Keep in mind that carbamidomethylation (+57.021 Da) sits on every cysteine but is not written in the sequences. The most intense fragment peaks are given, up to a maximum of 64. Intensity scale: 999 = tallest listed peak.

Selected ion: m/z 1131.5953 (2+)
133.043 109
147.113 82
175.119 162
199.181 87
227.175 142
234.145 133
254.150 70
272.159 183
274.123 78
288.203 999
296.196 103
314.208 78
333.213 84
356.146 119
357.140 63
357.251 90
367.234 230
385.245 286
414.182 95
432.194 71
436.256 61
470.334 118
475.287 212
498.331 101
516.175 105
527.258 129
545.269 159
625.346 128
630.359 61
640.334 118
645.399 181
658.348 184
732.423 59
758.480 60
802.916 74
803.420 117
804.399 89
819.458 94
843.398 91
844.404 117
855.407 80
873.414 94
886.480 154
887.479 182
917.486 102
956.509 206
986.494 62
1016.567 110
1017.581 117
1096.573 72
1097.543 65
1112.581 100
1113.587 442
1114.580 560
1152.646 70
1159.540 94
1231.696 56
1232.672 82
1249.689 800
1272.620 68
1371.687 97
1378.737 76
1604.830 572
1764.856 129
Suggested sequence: LLSALCPEEPPVHSSAQIVSK - near certain
Molecular formula: C99H164N26O32S; Precursor mass error: +1.5 ppm; Explained intensity: 50%; Bond coverage: 15 of 20; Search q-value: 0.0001; From protein: Translation initiation factor eIF2B subunit gamma (EIF2B3, Q9NR50); Protein positions: 329-349; Taxon: Homo sapiens; Precursor neutral mass: 2261.176 Da; Order not shown by the fragments: P7-E8, P11-V12, A16-I18
Peaks accounted for:
133.043 109 imm. C(cam)
147.113 82 y1
175.119 162 n/a
199.181 87 a2
227.175 142 b2
234.145 133 y2
254.150 70 int(LSA-H2O)
272.159 183 int(LSA)
274.123 78 int(LC)
288.203 999 n/a
296.196 103 b3-H2O
314.208 78 b3
333.213 84 y3
356.146 119 int(PEE)
357.140 63 n/a
357.251 90 a4
367.234 230 b4-H2O
385.245 286 b4
414.182 95 n/a
432.194 71 int(SALC)
436.256 61 n/a
470.334 118 a5
475.287 212 n/a
498.331 101 b5
516.175 105 int(CPEE)
527.258 129 n/a
545.269 159 n/a
625.346 128 y12²⁺
630.359 61 n/a
640.334 118 n/a
645.399 181 y6
658.348 184 n/a
732.423 59 y7
758.480 60 n/a
802.916 74 y15²⁺
803.420 117 y15²⁺ 13C
804.399 89 n/a
819.458 94 y8
843.398 91 n/a
844.404 117 n/a
855.407 80 n/a
873.414 94 n/a
886.480 154 n/a
887.479 182 n/a
917.486 102 n/a
956.509 206 y9
986.494 62 n/a
1016.567 110 n/a
1017.581 117 n/a
1096.573 72 n/a
1097.543 65 n/a
1112.581 100 n/a
1113.587 442 n/a
1114.580 560 n/a
1152.646 70 y11
1159.540 94 n/a
1231.696 56 y12-H2O
1232.672 82 y12-NH3
1249.689 800 y12
1272.620 68 n/a
1371.687 97 n/a
1378.737 76 y13
1604.830 572 y15
1764.856 129 y16

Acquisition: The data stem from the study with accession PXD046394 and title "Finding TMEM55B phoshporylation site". The sample was sourced from Homo sapiens. Conditions of this sample: strain: U2OS; material: cells; genotype: TMEM55B wild type-GFP expression (adenovirus); extract: GFP pull-down, gel band, chymotrypsin digest. The measurements used Orbitrap Fusion Lumos as the mass spectrometer and HCD for fragmentation.